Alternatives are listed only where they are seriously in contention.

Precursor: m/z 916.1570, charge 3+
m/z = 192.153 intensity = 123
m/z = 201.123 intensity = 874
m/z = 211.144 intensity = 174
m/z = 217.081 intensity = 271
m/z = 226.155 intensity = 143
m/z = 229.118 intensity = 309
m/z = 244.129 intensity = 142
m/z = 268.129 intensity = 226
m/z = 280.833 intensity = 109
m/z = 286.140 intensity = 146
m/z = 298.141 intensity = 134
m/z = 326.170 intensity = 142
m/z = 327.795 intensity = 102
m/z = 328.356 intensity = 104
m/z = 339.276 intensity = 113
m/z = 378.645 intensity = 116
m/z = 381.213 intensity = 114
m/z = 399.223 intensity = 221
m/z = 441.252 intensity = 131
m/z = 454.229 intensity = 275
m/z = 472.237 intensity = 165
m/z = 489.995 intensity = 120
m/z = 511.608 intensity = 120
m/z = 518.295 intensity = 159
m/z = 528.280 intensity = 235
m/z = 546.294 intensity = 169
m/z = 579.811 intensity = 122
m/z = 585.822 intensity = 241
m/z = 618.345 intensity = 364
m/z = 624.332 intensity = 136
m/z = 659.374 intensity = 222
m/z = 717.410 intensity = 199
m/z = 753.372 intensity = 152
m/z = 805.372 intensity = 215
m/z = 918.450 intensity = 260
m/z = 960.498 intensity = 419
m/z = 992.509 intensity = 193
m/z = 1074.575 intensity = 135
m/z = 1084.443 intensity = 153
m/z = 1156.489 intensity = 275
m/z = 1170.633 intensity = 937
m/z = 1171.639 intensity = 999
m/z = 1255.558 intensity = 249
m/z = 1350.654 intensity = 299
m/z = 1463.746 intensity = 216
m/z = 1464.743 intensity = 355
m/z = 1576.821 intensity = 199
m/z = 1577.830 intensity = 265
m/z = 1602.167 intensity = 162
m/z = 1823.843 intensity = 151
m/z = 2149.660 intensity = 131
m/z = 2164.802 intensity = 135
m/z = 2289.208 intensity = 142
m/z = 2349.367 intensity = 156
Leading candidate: SPTLFIFGEKDDIIPLDQVSALEAK (fairly high, 90%)
Mass error: +0.5 ppm | Matched intensity: 66% | Bonds covered: 11 of 24 | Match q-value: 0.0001 | Species: Sparus aurata | Order taken from the database: S1-T3, F7-E9, K10-D12, P15-L16, D17-Q18, S20-K25
Annotation:
201.12,y2-NH3
211.14,int(IP)
229.12,int(DI)
244.13,int(KD)
268.13,b3-H2O
286.14,b3
326.17,int(PLD)
381.21,b4-H2O
399.22,b4
454.23,int(PLDQ)
472.24,y9-NH3(2+)
518.30,a5
528.28,b5-H2O
546.29,b5
585.82,y11(2+)
618.35,y6
659.37,b6
717.41,y7
960.50,y9
992.51,b9
1170.63,y11
1171.64,y11 iso1
1350.65,b12
1463.75,b13
1464.74,b13 iso1
1576.82,b14
1577.83,b14 iso1

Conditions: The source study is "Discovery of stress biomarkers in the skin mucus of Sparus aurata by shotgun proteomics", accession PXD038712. Species of origin: Sparus aurata. Sample conditions: material: skin mucus; treatment: hypoxia. The protease here was trypsin. Source instrument: Q Exactive.